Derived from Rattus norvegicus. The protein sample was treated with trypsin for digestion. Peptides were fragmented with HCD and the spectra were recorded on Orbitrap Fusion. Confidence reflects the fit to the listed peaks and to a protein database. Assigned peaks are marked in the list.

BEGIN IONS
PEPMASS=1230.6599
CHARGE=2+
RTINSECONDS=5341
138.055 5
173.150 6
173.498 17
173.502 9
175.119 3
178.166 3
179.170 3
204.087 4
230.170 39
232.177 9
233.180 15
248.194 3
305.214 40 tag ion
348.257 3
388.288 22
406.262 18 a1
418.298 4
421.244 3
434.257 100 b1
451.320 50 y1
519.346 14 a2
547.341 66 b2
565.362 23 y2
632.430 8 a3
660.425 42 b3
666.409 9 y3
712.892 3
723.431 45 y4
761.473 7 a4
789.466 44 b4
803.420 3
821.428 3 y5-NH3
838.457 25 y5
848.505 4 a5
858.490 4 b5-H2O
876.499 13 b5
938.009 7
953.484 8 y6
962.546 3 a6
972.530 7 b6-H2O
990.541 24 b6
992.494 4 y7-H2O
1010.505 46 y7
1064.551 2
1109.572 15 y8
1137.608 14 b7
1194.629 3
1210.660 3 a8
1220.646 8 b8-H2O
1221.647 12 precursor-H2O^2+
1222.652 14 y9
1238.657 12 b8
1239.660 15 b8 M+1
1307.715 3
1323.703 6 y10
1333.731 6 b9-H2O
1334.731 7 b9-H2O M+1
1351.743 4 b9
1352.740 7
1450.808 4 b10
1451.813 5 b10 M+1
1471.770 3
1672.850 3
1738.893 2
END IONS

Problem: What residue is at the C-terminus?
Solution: Residue: lysine (K).

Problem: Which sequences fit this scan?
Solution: [+304.2071]-ELLESNFTLVGDDGTNK[+304.2071]
Confidence: 99%

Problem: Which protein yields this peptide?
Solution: PAT complex subunit CCDC47 (Ccdc47, Q5U2X6), residues 173 to 189.